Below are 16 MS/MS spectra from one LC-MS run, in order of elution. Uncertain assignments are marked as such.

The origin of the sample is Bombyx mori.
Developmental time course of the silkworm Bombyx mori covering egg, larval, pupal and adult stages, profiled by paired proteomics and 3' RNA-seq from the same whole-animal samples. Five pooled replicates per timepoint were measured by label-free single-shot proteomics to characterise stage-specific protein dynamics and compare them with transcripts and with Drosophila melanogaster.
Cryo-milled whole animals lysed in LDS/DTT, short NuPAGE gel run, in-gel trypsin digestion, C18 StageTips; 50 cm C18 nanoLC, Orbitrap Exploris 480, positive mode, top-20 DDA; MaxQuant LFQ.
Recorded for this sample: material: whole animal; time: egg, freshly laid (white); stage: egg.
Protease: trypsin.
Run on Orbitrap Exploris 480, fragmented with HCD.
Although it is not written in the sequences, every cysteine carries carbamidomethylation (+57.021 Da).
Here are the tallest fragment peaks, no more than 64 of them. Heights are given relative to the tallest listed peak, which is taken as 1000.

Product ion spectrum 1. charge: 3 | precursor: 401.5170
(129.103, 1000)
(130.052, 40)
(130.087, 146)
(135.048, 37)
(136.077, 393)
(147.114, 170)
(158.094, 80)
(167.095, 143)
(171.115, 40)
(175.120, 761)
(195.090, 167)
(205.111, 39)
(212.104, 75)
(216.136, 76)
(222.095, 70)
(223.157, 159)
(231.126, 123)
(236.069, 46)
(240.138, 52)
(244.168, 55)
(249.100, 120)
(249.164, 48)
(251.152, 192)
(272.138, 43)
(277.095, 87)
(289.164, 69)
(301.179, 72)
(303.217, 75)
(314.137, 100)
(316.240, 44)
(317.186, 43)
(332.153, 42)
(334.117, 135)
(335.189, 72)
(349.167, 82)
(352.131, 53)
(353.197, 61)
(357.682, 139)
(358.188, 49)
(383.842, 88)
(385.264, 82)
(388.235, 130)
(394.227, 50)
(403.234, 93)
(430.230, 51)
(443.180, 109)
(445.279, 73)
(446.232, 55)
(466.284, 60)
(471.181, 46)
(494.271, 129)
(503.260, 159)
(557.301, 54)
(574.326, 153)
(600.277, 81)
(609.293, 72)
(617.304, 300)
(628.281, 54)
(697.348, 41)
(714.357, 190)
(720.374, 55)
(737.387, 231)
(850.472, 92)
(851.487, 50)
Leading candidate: (+42.01)-DHGHPNDVNR
Reliability: 0.85
Also possible: something unlisted (confidence 0.15)
Matched intensity: 31%
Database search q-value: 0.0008
Labelled peaks: 175.12: y1 | 289.16: y2 | 388.24: y3 | 503.26: y4 | 617.30: y5 | 714.36: y6 | 357.68: y6++ | 352.13: b3 | 158.09: y1-NH3 | 272.14: y2-NH3 | 600.28: y5-NH3 | 349.17: y6-NH3++ | 277.10: b2-H2O | 334.12: b3-H2O | 471.18: b4-H2O | 130.05: a1

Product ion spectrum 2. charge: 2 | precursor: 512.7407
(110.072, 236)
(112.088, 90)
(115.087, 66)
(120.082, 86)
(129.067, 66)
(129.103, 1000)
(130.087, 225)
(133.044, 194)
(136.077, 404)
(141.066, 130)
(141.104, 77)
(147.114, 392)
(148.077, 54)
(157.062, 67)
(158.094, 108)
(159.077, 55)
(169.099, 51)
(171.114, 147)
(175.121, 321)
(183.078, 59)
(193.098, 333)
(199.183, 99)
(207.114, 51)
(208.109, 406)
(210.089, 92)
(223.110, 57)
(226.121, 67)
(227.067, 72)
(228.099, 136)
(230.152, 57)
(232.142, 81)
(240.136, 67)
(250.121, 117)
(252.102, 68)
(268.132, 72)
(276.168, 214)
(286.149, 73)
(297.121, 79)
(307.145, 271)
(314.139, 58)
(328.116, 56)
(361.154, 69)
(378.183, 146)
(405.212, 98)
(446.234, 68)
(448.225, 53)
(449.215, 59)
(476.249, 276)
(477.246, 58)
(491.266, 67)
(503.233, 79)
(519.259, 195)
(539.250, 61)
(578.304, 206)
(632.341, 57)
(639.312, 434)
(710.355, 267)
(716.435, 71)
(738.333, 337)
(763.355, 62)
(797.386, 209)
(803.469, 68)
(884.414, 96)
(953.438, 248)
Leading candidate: AS(-18.01)SSAYAETR
Reliability: 0.75
Also possible: ASS(-18.01)SAYAETR (confidence 0.10)
Localization is not certain.
Labelled peaks (first sequence): 175.12: y1 | 276.17: y2 | 405.21: y3 | 476.25: y4 | 639.31: y5 | 710.36: y6 | 797.39: y7 | 884.41: y8 | 953.44: y9 | 141.07: b2 | 228.10: b3 | 158.09: y1-NH3 | 210.09: b3-H2O | 297.12: b4-H2O | 112.09: immonium R-NH3 | 136.08: immonium Y

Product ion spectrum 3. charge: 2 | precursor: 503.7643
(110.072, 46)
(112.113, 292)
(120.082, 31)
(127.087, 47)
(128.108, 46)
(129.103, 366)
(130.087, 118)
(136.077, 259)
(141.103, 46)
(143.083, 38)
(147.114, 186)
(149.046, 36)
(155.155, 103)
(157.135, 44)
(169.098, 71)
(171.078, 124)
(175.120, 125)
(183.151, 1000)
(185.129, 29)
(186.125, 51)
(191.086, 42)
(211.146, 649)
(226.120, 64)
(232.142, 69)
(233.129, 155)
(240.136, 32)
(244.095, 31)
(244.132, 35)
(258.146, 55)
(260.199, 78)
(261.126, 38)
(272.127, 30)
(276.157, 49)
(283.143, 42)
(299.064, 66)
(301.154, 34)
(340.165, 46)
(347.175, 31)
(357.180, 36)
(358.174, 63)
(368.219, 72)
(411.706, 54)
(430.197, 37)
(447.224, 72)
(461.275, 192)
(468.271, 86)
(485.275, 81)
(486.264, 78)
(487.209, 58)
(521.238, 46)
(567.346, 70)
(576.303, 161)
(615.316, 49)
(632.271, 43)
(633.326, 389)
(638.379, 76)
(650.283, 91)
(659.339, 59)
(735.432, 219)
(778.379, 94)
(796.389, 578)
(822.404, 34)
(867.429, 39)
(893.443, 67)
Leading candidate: unassigned

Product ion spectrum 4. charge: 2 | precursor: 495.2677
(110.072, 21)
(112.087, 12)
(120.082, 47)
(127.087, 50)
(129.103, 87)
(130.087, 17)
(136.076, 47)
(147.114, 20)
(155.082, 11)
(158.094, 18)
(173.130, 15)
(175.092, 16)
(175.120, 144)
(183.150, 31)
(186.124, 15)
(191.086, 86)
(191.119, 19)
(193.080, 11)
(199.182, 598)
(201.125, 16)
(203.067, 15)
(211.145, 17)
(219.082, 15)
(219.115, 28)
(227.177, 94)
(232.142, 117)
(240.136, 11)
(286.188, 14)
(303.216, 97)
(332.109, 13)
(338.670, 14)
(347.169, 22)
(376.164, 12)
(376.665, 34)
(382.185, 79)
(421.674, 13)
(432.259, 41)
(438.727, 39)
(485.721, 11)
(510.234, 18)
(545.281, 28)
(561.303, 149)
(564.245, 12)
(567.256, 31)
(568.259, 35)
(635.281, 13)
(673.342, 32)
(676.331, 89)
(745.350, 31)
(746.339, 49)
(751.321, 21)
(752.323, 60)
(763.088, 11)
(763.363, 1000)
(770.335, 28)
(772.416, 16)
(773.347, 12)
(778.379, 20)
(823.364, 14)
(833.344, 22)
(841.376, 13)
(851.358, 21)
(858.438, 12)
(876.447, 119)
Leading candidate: LISDEEKR
Reliability: 0.99
Matched intensity: 70%
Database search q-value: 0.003
Labelled peaks: 175.12: y1 | 303.22: y2 | 432.26: y3 | 561.30: y4 | 676.33: y5 | 338.67: y5++ | 763.36: y6 | 382.19: y6++ | 876.45: y7 | 438.73: y7++ | 227.18: b2 | 158.09: y1-NH3 | 286.19: y2-NH3 | 745.35: y6-H2O | 746.34: y6-NH3 | 858.44: y7-H2O | 199.18: a2 | 173.13: internal IS-CO | 201.13: internal IS | 203.07: internal SD | 332.11: internal SDE | 112.09: immonium R-NH3

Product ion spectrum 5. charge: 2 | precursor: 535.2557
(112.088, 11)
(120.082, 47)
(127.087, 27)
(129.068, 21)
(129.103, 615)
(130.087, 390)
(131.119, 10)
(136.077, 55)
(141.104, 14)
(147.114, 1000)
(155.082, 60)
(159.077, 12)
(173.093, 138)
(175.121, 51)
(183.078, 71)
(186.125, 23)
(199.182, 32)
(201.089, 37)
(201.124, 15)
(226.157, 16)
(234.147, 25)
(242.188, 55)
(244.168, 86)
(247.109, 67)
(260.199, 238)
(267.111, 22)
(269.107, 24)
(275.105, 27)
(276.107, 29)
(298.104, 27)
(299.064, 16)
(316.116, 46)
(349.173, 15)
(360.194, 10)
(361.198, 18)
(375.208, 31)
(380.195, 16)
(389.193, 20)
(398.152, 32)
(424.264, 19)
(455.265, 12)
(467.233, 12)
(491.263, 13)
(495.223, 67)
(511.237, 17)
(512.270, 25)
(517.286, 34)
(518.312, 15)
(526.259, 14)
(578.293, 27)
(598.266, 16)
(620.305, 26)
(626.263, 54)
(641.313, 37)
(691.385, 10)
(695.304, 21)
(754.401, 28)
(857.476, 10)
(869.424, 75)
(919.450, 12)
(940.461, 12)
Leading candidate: (+42.01)-SADIEHMPK
Reliability: 0.90
Matched intensity: 71%
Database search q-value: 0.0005
Labelled peaks: 147.11: y1 | 244.17: y2 | 375.21: y3 | 512.27: y4 | 641.31: y5 | 754.40: y6 | 869.42: y7 | 940.46: y8 | 201.09: b2 | 316.12: b3 | 695.30: b6 | 129.10: y1-H2O | 130.09: y1-NH3 | 226.16: y2-H2O | 183.08: b2-H2O | 298.10: b3-H2O | 173.09: a2 | 267.11: internal EH | 269.11: internal HM | 380.20: internal IEH | 398.15: internal EHM | 495.22: internal DIEH | 511.24: internal IEHM

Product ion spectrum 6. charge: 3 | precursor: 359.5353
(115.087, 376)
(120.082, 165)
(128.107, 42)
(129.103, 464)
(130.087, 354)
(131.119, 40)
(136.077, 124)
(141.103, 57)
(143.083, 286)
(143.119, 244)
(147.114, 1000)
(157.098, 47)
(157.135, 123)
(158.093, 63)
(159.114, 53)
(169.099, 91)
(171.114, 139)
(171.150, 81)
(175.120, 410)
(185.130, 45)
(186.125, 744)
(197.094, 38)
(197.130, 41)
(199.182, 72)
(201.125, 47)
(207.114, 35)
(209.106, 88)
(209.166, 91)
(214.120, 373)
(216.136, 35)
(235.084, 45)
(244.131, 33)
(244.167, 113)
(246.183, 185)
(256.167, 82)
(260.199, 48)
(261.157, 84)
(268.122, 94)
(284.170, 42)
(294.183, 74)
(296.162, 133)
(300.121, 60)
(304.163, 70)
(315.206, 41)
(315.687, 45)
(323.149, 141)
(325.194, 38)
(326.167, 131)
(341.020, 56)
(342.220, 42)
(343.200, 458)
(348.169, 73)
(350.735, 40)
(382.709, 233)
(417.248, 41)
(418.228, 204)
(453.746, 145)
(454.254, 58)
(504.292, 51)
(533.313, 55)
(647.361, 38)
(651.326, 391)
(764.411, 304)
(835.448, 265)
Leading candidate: VAAAID(-18.01)HLER
Reliability: 0.90
Matched intensity: 33%
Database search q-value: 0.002
Labelled peaks: 175.12: y1 | 304.16: y2 | 417.25: y3 | 651.33: y5 | 326.17: y5++ | 764.41: y6 | 382.71: y6++ | 835.45: y7 | 418.23: y7++ | 453.75: y8++ | 171.11: b2 | 158.09: y1-NH3 | 143.12: a2 | 214.12: internal AAA | 256.17: internal AAI | 348.17: internal ID(-18.01)H

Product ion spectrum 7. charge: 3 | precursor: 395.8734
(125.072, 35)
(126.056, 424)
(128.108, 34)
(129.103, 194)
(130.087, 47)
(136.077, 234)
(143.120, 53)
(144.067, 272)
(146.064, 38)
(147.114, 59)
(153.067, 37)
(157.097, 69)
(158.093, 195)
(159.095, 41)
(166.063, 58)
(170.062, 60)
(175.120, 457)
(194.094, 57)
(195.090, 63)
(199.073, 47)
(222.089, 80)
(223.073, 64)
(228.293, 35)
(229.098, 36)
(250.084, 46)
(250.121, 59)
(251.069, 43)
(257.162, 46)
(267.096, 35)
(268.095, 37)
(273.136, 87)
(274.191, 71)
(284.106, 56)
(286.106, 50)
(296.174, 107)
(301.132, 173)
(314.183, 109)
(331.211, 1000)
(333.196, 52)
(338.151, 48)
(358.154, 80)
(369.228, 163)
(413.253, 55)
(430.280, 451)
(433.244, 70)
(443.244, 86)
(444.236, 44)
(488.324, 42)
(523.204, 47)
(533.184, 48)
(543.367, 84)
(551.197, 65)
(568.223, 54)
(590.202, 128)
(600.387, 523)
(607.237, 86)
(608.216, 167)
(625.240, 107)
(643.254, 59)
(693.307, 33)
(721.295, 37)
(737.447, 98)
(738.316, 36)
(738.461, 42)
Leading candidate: (+42.01)-ENYHGLVGVR
Reliability: 0.85
Also possible: something unlisted (confidence 0.15)
Matched intensity: 65%
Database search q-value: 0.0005
Labelled peaks: 175.12: y1 | 274.19: y2 | 331.21: y3 | 430.28: y4 | 543.37: y5 | 600.39: y6 | 737.45: y7 | 369.23: y7++ | 286.11: b2 | 643.25: b5 | 158.09: y1-NH3 | 257.16: y2-NH3 | 314.18: y3-NH3 | 413.25: y4-NH3 | 268.10: b2-H2O | 568.22: b4-H2O | 625.24: b5-H2O | 144.07: a1 | 129.10: internal VG-CO | 157.10: internal VG | 195.09: internal HG | 273.14: internal YH-CO | 301.13: internal YH | 358.15: internal YHG | 136.08: immonium Y | 159.10: y1-NH3 M+1

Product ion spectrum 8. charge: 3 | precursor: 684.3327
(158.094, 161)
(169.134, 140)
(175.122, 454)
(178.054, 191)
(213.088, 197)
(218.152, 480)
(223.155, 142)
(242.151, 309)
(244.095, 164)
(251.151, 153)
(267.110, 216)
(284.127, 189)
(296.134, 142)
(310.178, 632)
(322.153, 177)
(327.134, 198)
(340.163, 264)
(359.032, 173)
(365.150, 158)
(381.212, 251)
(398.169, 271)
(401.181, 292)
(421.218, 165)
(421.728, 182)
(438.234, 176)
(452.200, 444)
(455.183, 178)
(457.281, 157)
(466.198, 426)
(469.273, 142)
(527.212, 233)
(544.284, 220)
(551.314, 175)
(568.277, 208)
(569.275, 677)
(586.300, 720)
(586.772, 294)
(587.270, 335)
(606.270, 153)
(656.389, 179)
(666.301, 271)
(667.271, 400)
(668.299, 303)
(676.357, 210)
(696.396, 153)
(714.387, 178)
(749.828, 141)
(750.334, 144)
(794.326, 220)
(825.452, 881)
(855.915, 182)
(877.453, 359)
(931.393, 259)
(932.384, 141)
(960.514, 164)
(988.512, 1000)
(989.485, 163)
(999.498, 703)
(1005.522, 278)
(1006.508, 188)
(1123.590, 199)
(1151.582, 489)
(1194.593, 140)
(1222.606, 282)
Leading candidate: TTHHEMGHIQYYLQYK at M+2
Reliability: 0.99
Matched intensity: 31%
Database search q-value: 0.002
Labelled peaks: 310.18: y2 | 438.23: y3 | 551.31: y4 | 714.39: y5 | 877.45: y6 | 1005.52: y7 | 340.16: b3 | 606.27: b5 | 794.33: b7 | 931.39: b8 | 466.20: b8++ | 586.77: b10++ | 668.30: b11++ | 749.83: b12++ | 421.22: y3-NH3 | 322.15: b3-H2O | 568.28: internal IQYY | 569.28: internal IQYY M+1 | 587.27: b10++ M+1 | 750.33: b12++ M+1

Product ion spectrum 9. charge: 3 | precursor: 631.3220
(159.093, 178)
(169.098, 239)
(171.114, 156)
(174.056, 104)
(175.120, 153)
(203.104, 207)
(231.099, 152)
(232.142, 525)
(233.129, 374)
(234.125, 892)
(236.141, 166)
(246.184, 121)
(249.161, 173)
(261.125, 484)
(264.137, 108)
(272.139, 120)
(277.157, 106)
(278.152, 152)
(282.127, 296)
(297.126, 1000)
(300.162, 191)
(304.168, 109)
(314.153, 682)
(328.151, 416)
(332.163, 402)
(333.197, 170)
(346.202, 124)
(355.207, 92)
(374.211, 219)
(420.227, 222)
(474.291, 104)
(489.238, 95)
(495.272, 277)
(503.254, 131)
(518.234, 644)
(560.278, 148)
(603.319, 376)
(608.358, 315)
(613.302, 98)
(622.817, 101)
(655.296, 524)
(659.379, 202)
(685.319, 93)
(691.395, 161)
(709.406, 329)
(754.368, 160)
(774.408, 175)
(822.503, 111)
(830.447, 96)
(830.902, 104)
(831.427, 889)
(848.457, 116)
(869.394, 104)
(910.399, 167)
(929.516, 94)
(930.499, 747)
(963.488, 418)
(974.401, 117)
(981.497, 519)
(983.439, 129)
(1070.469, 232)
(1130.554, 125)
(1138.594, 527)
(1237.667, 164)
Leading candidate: RD(-18.01)GLALTLSNDVHGNDGR
Reliability: 0.70
Also possible: something unlisted (confidence 0.30)
Labelled peaks: 175.12: y1 | 232.14: y2 | 518.23: y5 | 655.30: y6 | 328.15: y6++ | 754.37: y7 | 869.39: y8 | 983.44: y9 | 1070.47: y10 | 495.27: b5 | 608.36: b6 | 709.41: b7 | 355.21: b7++ | 1138.59: b11 | 1237.67: b12 | 691.40: b7-H2O | 346.20: b7-H2O++

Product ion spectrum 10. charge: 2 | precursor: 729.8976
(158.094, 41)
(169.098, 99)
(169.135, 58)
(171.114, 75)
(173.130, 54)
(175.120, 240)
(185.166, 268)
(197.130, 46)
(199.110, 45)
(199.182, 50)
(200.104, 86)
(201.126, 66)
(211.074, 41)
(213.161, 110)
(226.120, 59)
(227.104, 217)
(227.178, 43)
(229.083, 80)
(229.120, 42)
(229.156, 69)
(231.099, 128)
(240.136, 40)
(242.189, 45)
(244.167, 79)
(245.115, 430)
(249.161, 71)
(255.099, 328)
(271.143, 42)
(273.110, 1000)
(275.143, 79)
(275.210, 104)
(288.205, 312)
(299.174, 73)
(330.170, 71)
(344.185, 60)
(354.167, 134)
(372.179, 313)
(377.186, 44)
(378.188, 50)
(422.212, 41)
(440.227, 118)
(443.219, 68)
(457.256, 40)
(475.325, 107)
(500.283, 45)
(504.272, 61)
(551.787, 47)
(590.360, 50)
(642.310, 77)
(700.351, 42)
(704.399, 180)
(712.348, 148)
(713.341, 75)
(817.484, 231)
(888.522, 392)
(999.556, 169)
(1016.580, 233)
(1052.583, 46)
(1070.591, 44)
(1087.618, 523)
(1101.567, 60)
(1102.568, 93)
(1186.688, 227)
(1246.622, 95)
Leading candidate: (+42.01)-TEVAQAINDSLKK
Reliability: 0.80
Also possible: something unlisted (confidence 0.20)
Labelled peaks: 275.21: y2 | 475.33: y4 | 590.36: y5 | 704.40: y6 | 817.48: y7 | 888.52: y8 | 1016.58: y9 | 1087.62: y10 | 1186.69: y11 | 273.11: b2 | 372.18: b3 | 443.22: b4 | 642.31: b6 | 999.56: y9-NH3 | 500.28: y9-NH3++ | 1070.59: y10-NH3 | 255.10: b2-H2O | 354.17: b3-H2O | 245.12: a2 | 344.19: a3 | 171.11: internal VA | 173.13: internal SL-CO | 200.10: internal AQ | 201.13: internal SL | 229.12: internal EV | 242.19: internal LK | 271.14: internal AQA | 299.17: internal VAQ

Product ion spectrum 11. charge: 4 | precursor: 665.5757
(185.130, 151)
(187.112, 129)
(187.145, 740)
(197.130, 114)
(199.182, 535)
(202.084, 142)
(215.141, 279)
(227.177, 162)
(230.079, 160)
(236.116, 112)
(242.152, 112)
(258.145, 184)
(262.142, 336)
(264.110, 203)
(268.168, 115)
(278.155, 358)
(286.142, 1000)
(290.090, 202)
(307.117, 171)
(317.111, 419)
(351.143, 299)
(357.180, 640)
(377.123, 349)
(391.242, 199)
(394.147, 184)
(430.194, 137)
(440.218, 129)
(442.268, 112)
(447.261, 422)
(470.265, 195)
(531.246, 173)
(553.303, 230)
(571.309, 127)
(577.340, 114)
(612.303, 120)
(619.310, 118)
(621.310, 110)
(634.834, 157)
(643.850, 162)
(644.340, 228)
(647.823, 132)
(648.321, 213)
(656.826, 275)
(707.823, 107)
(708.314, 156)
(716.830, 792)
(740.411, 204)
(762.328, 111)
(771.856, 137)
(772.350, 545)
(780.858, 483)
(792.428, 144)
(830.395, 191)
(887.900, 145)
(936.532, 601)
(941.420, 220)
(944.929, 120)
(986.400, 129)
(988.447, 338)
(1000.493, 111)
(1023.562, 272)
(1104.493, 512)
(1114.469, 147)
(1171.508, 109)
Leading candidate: DGLALTLSNDVQGDD(-18.01)GRPAYGDGKDK
Reliability: 0.40
Also possible: DGLALTLSNDVQGD(-18.01)DGRPAYGDGKDK (confidence 0.40); something unlisted (confidence 0.20)
Localization is not certain.
Labelled peaks (first sequence): 262.14: y2 | 447.26: y4 | 619.31: y6 | 716.83: y14++ | 780.86: y15++ | 830.40: y16++ | 887.90: y17++ | 944.93: y18++ | 988.45: y19++ | 286.14: b3 | 357.18: b4 | 470.27: b5 | 571.31: b6 | 1000.49: b10 | 187.11: y3-NH3++ | 707.82: y14-H2O++ | 708.31: y14-NH3++ | 771.86: y15-H2O++ | 772.35: y15-NH3++ | 553.30: b6-H2O | 258.15: a3 | 442.27: a5 | 230.08: internal GDG | 242.15: internal GLA | 317.11: internal SND | 430.19: internal LSND

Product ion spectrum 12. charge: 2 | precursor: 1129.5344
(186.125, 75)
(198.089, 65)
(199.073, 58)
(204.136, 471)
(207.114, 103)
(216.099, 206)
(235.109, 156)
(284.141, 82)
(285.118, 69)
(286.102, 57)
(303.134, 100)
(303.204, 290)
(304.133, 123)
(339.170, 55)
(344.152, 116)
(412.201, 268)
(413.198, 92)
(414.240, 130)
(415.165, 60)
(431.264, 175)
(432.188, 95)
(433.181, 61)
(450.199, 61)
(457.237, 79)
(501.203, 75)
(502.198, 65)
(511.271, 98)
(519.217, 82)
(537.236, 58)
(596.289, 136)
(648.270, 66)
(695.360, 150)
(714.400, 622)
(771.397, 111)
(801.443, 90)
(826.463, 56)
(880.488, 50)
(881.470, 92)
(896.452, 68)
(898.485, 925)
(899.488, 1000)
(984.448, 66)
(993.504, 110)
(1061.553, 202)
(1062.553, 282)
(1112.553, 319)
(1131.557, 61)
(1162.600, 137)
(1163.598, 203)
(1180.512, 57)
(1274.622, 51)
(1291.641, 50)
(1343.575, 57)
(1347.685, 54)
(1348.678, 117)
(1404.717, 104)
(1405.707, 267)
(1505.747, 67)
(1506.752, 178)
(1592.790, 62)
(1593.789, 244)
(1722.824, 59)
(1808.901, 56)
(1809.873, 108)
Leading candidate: FSSQSQSTGGQTYPSPWQVGK at M+1
Reliability: 0.75
Also possible: FSSQSQSTGGQ(+0.98)TYPSPWQVGK (confidence 0.15); something unlisted (confidence 0.10)
Labelled peaks (first sequence): 204.14: y2 | 303.20: y3 | 431.26: y4 | 714.40: y6 | 801.44: y7 | 898.49: y8 | 1061.55: y9 | 1162.60: y10 | 1347.69: y12 | 1404.72: y13 | 1505.75: y14 | 1592.79: y15 | 235.11: b2 | 450.20: b4 | 537.24: b5 | 186.13: y2-H2O | 414.24: y4-NH3 | 880.49: y8-H2O | 881.47: y8-NH3 | 304.13: b3-H2O | 432.19: b4-H2O | 433.18: b4-NH3 | 519.22: b5-H2O | 648.27: b6-NH3 | 207.11: a2 | 198.09: internal SQ-H2O | 216.10: internal SQ | 284.14: internal PW | 303.13: internal SSQ | 412.20: internal PWQ | 511.27: internal PWQV | 596.29: internal PSPWQ | 695.36: internal PSPWQV | 899.49: y8 M+1 | 1062.55: y9 M+1 | 1163.60: y10 M+1 | 1348.68: y12 M+1 | 1506.75: y14 M+1 | 1593.79: y15 M+1

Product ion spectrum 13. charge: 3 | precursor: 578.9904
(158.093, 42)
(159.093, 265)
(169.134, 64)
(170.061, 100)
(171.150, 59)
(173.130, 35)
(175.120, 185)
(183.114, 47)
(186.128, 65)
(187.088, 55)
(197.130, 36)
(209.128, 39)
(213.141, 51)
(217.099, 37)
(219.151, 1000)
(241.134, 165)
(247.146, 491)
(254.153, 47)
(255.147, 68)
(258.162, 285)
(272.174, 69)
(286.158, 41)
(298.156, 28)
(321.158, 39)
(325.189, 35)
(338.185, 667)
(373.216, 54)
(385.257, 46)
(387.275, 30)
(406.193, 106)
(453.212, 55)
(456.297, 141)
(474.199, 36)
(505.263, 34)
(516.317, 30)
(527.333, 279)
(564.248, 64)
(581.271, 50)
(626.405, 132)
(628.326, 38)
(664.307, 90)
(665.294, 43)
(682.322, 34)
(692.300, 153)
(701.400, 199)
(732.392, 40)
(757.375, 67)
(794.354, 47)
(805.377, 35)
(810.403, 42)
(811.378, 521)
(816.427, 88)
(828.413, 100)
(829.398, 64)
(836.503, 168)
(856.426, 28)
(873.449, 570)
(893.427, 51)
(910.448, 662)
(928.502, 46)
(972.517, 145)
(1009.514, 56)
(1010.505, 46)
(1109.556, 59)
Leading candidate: KIQEEEAAQ(-17.03)VVAALPR
Reliability: 0.70
Also possible: something unlisted (confidence 0.30)
Labelled peaks: 175.12: y1 | 272.17: y2 | 385.26: y3 | 456.30: y4 | 527.33: y5 | 626.41: y6 | 836.50: y8 | 628.33: b5 | 757.38: b6 | 828.41: b7 | 1109.56: b10 | 732.39: b14++ | 158.09: y1-NH3 | 255.15: y2-NH3 | 810.40: b7-H2O | 811.38: b7-NH3 | 406.19: b7-NH3++

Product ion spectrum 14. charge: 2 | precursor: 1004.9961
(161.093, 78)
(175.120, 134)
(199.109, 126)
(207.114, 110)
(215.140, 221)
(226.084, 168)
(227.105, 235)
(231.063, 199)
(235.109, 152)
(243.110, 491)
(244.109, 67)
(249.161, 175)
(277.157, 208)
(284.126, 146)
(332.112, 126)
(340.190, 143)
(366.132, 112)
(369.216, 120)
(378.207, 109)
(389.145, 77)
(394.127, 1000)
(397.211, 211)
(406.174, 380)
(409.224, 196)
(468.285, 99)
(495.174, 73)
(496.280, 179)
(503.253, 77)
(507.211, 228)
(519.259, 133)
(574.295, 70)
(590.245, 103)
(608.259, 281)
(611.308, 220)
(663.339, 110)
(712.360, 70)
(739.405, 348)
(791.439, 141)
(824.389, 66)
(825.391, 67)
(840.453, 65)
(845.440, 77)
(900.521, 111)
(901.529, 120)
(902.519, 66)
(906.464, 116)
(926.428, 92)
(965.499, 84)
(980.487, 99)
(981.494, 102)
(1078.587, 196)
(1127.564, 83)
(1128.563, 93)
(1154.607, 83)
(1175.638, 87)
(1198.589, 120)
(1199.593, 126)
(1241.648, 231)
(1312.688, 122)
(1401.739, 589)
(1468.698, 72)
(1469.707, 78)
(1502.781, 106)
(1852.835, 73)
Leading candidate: DDYLTPEGLVDKPELYAA
Reliability: 0.99
Matched intensity: 43%
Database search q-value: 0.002
Labelled peaks: 161.09: y2 | 663.34: y6 | 791.44: y7 | 906.46: y8 | 1175.64: y11 | 1401.74: y13 | 1502.78: y14 | 231.06: b2 | 394.13: b3 | 507.21: b4 | 608.26: b5 | 590.25: b5-H2O | 366.13: a3 | 284.13: internal PEG | 340.19: internal PEL | 378.21: internal YLT | 397.21: internal PEGL | 468.29: internal KPEL | 496.28: internal PEGLV | 503.25: internal PELY | 574.30: internal PELYA | 611.31: internal PEGLVD

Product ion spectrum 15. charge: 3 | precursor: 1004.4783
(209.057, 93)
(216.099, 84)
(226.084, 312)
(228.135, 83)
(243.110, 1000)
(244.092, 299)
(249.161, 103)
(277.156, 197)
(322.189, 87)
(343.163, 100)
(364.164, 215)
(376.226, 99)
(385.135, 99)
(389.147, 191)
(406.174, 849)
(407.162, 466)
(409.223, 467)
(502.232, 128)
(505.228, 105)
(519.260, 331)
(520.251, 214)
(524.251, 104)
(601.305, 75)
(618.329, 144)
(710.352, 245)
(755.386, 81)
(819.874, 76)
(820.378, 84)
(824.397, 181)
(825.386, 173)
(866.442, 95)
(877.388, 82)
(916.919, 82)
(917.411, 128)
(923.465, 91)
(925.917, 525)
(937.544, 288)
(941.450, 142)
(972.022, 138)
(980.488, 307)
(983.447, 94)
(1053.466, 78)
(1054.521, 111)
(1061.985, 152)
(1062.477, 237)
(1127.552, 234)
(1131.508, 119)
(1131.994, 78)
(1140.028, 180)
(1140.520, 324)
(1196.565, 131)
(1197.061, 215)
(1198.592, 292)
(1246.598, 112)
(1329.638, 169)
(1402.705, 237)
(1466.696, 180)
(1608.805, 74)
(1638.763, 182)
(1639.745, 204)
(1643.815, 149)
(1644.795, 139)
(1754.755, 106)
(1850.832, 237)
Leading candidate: NQYLTLGVNTN(+0.98)GHGGHMAYGVNSVDSFR at M+2
Reliability: 0.70
Also possible: NQYLTLGVN(+0.98)TNGHGGHMAYGVNSVDSFR at M+2 (confidence 0.10); NQYLTLGVNTNGHGGHMAYGVNSVDSFR at M+3 (confidence 0.05)
Either deamidation, or the instrument picked a heavier isotope.
Labelled peaks (first sequence): 322.19: y2 | 409.22: y3 | 524.25: y4 | 710.35: y6 | 824.40: y7 | 923.47: y8 | 980.49: y9 | 243.11: b2 | 406.17: b3 | 519.26: b4 | 226.08: b2-NH3 | 389.15: b3-NH3 | 502.23: b4-NH3

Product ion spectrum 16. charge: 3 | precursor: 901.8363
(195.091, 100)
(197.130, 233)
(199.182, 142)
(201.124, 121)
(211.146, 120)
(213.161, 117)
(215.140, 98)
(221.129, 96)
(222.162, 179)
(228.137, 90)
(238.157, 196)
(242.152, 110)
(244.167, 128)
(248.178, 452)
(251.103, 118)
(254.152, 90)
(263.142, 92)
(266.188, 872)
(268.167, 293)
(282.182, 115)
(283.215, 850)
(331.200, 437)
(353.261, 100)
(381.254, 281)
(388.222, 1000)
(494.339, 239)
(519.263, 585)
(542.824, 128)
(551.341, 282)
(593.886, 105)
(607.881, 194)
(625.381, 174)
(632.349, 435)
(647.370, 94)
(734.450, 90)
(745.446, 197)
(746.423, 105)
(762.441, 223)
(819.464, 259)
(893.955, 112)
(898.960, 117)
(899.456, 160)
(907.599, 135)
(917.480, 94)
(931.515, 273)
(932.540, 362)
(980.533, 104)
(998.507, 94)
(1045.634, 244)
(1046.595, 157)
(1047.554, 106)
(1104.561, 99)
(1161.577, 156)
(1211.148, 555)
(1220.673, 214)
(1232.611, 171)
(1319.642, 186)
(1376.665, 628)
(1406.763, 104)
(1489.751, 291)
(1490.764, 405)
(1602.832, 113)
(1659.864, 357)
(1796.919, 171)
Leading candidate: (+26.02)-KKPVALLMHGLLGSADDWLLMGPSK
Reliability: 0.85
Also possible: something unlisted (confidence 0.15)
Matched intensity: 65%
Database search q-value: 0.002
Labelled peaks: 331.20: y3 | 388.22: y4 | 519.26: y5 | 632.35: y6 | 931.52: y8 | 1161.58: y10 | 1232.61: y11 | 1319.64: y12 | 1376.67: y13 | 1489.75: y14 | 1602.83: y15 | 1659.86: y16 | 1796.92: y17 | 898.96: y17++ | 1211.15: y23++ | 283.22: b2 | 551.34: b10++ | 607.88: b11++ | 266.19: b2-NH3 | 542.82: b10-NH3++ | 195.09: internal HG | 197.13: internal PV | 268.17: internal PVA | 381.25: internal PVAL | 494.34: internal PVALL | 625.38: internal PVALLM | 899.46: y17++ M+1 | 1490.76: y14 M+1